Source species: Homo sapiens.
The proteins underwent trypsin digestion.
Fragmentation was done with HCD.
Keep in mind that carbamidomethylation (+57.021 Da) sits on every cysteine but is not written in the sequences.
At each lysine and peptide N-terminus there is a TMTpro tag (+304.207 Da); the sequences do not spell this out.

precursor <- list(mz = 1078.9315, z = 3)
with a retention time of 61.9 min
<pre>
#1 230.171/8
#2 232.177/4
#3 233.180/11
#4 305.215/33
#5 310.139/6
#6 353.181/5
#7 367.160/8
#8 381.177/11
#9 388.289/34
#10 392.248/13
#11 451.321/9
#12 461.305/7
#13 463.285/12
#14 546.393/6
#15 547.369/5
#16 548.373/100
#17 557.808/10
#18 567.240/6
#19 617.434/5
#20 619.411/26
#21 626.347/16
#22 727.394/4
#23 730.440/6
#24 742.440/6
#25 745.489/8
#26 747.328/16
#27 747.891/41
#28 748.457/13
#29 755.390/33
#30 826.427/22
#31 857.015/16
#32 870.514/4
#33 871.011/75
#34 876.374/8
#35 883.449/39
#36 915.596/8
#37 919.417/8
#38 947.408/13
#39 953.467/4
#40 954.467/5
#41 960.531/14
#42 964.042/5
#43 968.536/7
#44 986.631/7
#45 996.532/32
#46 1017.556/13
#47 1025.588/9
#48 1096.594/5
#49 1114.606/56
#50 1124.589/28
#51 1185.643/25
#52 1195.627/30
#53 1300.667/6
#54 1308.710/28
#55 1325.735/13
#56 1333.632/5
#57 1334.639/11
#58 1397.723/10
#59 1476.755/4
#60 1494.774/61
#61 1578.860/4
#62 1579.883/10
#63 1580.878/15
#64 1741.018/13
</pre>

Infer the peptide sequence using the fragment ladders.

Taking the precursor at m/z 1078.9315 with its charge of 3+, we get a neutral mass of 3233.773 Da.

From the C-terminus, the y series, with water plus one proton (19.018) as its origin:
y1 451.321: +432.303 = K(+304.21)
y2 548.373: +97.052 = P
y3 619.411: +71.038 = A
y4 748.457: +129.046 = E
y6 960.531: +212.074 = a gap that fits D + P (order open)
y7 1017.556: +57.025 = G
y8 1114.606: +97.050 = P
y9 1185.643: +71.037 = A
y10 1300.667: +115.024 = D
y11 1397.723: +97.056 = P
y12 1494.774: +97.051 = P
Taking the last y ion from MH+ leaves 1740.01 = an open gap

Take a proton (1.007) as the start and read the b series from the N-terminus:
b1 392.248: +391.241 = S with the terminal +304.21
b2 463.285: +71.037 = A
b3 626.347: +163.062 = Y
b4 755.390: +129.043 = E
b5 826.427: +71.037 = A
b6 883.449: +57.022 = G
b7 996.532: +113.083 = L/I
b8 1124.589: +128.057 = Q
b9 1195.627: +71.038 = A
b10 1308.710: +113.083 = L/I
b11 1741.018: +432.308 = K(+304.21)

These singly charged ions give only part of the sequence: SAYEAGLQALKPPDAPG(212.074 Da)EAPK. Any L could be I.

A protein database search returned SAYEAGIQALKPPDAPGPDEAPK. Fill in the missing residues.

212.074 Da is PD, whose residues add up to 212.080.
Total: 3233.775 Da calculated, 3233.773 Da from the precursor.

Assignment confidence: near certain, 99%
Labelled peaks: 451.321 y1; 548.373 y2; 619.411 y3; 748.457 y4; 960.531 y6; 1017.556 y7; 1114.606 y8; 557.808 y8++; 1185.643 y9; 1300.667 y10; 1397.723 y11; 1494.774 y12; 747.891 y12++; 964.042 y13++; 392.248 b1; 463.285 b2; 626.347 b3; 755.390 b4; 826.427 b5; 883.449 b6; 996.532 b7; 1124.589 b8; 1195.627 b9; 1308.710 b10; 1741.018 b11; 871.011 b11++; 730.440 y4-H2O; 1096.594 y8-H2O; 1476.755 y12-H2O; 727.394 a4; 968.536 a7; 310.139 internal PPD; 367.160 internal PGPD; 381.177 internal PPDA; 546.393 internal LK; 567.240 internal PGPDEA; 617.434 internal ALK; 742.440 internal KPPD; 745.489 internal QALK; 305.215 cleaved tag